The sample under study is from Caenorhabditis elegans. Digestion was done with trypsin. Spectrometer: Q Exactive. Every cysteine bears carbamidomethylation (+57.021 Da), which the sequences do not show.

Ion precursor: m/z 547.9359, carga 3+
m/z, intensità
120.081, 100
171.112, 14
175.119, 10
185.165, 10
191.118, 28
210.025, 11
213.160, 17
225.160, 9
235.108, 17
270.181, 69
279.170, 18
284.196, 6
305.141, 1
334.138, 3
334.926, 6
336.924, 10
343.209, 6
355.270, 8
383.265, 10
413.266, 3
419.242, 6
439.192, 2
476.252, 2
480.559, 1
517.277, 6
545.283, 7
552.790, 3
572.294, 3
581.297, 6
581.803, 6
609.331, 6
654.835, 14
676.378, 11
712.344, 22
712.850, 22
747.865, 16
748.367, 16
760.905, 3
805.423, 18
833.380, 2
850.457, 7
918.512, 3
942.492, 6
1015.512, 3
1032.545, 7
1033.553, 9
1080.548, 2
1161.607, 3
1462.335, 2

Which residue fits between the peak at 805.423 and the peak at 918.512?
Observed 113.089, residue mass 113.084, matched to leucine or isoleucine (L/I).

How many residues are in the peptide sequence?
Residue count: 13.

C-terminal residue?
Arginine (R).

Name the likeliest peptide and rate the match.
1. FADFENLEKEMLR (near certain, 99%)

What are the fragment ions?
120.081 is F immonium, 175.119 is y1, 191.118 is a2, 334.138 is b3, 419.242 is y3, 572.294 is y9-H2O^2+, 581.297 is y9^2+, 581.803 is y9^2+ isotope, 654.835 is y10^2+, 676.378 is y5, 712.344 is y11^2+, 712.850 is y11^2+ isotope, 747.865 is y12^2+, 748.367 is y12^2+ isotope, 805.423 is y6, 918.512 is y7, 1015.512 is y8-NH3, 1032.545 is y8, 1161.607 is y9

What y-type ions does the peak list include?
y1, y3, y5, y6, y7, y8, y9, y10, y11 and y12.

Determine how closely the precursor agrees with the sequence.
m/z calculated: 547.9362. Resulting error: -0.6 ppm.

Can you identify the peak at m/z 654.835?
m/z: 654.835 | Ion: y10^2+ | Description: the last 10 residues (FENLEKEMLR), charge 2+

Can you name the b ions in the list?
b3.